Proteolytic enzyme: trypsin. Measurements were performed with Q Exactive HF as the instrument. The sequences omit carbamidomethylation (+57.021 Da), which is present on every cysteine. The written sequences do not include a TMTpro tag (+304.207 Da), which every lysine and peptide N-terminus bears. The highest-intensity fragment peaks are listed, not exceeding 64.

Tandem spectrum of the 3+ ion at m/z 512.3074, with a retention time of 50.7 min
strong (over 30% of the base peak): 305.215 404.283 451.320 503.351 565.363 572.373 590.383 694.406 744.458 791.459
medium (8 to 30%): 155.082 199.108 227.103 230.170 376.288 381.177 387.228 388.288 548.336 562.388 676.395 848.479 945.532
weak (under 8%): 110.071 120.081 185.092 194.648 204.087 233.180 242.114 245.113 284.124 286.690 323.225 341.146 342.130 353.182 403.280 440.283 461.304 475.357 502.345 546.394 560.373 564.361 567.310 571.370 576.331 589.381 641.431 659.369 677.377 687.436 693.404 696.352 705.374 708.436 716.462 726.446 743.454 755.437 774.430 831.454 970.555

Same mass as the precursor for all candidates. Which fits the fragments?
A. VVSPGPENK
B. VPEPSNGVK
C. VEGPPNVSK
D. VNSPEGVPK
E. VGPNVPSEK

Candidate A. Matches among the b and y ions: 12 for A, 2 for B, 2 for C, 3 for D and 3 for E.

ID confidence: near certain
Interpreted peaks: b3 = 590.383; y2 = 565.363; b5 = 744.458; b1 = 404.283; b2 = 503.351; y1 = 451.320; b3-18 = 572.373; y4 = 791.459; y3 = 694.406; cleaved tag = 305.215; PE internal = 227.103; y5 = 848.479; a1 = 376.288; PE-28 internal = 199.108; y3-18 = 676.395; PG internal = 155.082; y6 = 945.532; PGPE internal = 381.177; a3 = 562.388; y2-17 = 548.336; y4-18^2 = 387.228; y4-17 = 774.430; y3-17 = 677.377; a5 = 716.462; b5-18 = 726.446; GPE internal = 284.124; a2 = 475.357; PEN internal = 341.146; b7 = 970.555; SPG internal = 242.114; y5-17 = 831.454; b4 = 687.436; SP internal = 185.092